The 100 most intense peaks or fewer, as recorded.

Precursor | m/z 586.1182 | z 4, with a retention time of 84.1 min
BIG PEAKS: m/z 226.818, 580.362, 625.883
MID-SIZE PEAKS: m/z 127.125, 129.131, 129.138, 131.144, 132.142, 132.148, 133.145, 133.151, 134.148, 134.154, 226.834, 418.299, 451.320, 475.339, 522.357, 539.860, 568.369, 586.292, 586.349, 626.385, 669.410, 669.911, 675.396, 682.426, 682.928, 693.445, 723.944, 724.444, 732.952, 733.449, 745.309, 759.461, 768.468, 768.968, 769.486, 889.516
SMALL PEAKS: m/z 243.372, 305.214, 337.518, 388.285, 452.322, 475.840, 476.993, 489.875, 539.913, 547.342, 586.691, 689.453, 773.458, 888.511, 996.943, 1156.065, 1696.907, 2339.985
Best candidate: [TMTpro]-K[TMTpro]LVEGDLTALIEK[TMTpro]
ID confidence: very strong, 99%
Elemental formula: C88[13C]21H188N18[15N]6O30
Theoretical neutral mass: 2340.4450 Da
Error: -0.6 ppm
Cleavages seen: 10 of 12
Precursor neutral mass: 2340.444 Da
Peak annotations:
m/z 451.32: y1
m/z 580.36: y2
m/z 693.45: y3
m/z 475.34: b3++
m/z 539.86: b4++
m/z 568.37: b5++
m/z 625.88: b6++
m/z 682.43: b7++
m/z 732.95: b8++
m/z 768.47: b9++
m/z 723.94: b8-H2O++
m/z 759.46: b9-H2O++
m/z 305.21: intact tag
m/z 127.13: reporter ion
m/z 129.13: reporter ion
m/z 129.14: reporter ion
m/z 131.14: reporter ion
m/z 132.14: reporter ion
m/z 132.15: reporter ion
m/z 133.15: reporter ion
m/z 133.15: reporter ion
m/z 134.15: reporter ion
m/z 134.15: reporter ion
m/z 452.32: y1 isotope
m/z 475.84: b3++ isotope
m/z 626.39: b6++ isotope
m/z 682.93: b7++ isotope
m/z 724.44: b8-H2O++ isotope
m/z 733.45: b8++ isotope
m/z 768.97: b9++ isotope

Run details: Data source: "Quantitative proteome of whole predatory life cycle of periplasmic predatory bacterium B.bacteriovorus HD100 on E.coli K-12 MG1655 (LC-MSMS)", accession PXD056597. Sample from Bdellovibrio bacteriovorus HD100. The digest was prepared with trypsin. Acquisition instrument: Orbitrap Fusion Lumos.